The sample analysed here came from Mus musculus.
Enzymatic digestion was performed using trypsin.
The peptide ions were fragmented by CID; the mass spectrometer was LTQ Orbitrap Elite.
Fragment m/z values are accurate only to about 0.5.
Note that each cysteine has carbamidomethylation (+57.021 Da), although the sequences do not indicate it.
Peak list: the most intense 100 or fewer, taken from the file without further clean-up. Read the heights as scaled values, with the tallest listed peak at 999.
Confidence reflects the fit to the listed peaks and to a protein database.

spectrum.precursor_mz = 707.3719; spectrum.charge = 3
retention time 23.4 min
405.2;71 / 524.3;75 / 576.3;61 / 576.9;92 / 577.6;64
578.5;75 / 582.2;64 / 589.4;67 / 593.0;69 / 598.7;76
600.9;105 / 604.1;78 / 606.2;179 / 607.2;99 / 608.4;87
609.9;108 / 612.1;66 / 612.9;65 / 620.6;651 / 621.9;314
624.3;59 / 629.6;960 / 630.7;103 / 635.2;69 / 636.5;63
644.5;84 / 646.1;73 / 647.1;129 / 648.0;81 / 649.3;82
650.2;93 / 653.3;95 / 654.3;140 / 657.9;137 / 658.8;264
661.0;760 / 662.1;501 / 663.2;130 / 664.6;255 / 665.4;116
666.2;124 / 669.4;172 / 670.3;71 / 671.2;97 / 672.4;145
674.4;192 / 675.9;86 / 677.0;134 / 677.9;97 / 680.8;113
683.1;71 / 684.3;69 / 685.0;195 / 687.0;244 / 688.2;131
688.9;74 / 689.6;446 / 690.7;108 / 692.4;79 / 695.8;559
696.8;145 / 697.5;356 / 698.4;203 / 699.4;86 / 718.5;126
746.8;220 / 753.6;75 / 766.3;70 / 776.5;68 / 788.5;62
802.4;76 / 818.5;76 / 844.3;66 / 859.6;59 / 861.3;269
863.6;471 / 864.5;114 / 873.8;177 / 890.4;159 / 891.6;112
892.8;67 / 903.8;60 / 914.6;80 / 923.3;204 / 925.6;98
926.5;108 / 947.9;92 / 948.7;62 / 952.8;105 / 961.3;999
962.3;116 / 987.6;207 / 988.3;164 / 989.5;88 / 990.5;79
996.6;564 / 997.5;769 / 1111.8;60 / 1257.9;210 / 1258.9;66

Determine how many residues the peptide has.
It has 19 residues.

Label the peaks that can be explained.
589.4 y5; 629.6 b6 or y11++; 746.8 y13++; 861.3 y15++; 863.6 b8; 864.5 b8 M+1; 873.8 b16++; 903.8 y8; 923.3 b17++; 925.6 y16++; 961.3 y17++; 987.6 b18++ or y18-H2O++; 996.6 y18++; 1257.9 y11; 1258.9 y11 M+1

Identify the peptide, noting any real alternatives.
KAAETQPHPQEEGKTLVEK
P(correct): 0.99

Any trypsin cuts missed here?
Yes; the enzyme missed 2, after K1 and K14.

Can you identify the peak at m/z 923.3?
m/z 923.3 is assigned as b17++, that is, the first 17 residues (KAAETQPHPQEEGKTLV), charge 2+.

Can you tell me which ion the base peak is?
The m/z 961.3 peak is y17++, meaning the last 17 residues (AETQPHPQEEGKTLVEK), charge 2+.